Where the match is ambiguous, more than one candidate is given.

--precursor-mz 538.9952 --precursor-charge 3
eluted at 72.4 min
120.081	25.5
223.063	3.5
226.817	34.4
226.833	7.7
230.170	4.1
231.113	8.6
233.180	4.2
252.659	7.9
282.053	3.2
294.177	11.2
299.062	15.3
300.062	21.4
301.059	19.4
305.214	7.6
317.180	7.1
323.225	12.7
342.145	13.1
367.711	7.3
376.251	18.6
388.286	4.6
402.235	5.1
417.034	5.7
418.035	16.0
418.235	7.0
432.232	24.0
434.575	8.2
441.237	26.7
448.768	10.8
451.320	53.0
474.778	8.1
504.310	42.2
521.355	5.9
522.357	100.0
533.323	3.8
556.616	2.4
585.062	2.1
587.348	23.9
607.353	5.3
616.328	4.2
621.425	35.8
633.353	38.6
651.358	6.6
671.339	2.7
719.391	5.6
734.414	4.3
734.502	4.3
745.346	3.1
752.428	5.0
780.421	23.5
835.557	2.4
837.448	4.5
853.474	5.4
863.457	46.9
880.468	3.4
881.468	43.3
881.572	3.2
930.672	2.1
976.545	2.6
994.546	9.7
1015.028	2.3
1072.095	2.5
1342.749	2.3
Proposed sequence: (tmtpro)-AQT(fo)FTLVAK(tmtpro)
Confidence: 0.90
Modified residues: a TMTpro tag on the N-terminus, formylation on T3 and a TMTpro tag on K9
Explained intensity: 55%
Backbone bonds with an ion: 8 of 8
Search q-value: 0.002
Explained peaks: 451.32 is y1 +K(tmtpro), 522.36 is y2 +A, 621.43 is y3 +V, 734.50 is y4 +L, 835.56 is y5 +T, 376.25 is b1 +(tmtpro)-A, 504.31 is b2 +Q, 633.35 is b3 +T(fo), 780.42 is b4 +F, 881.47 is b5 +T, 994.55 is b6 +L, 616.33 is b3-NH3, 863.46 is b5-H2O, 976.55 is b6-H2O, 752.43 is a4, 853.47 is a5, 533.32 is p-NH3+++, 120.08 is Imm-F, 305.21 is cleaved tag

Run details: Proteolytic enzyme: trypsin. The mass spectrometer used for acquisition was Orbitrap Fusion Lumos.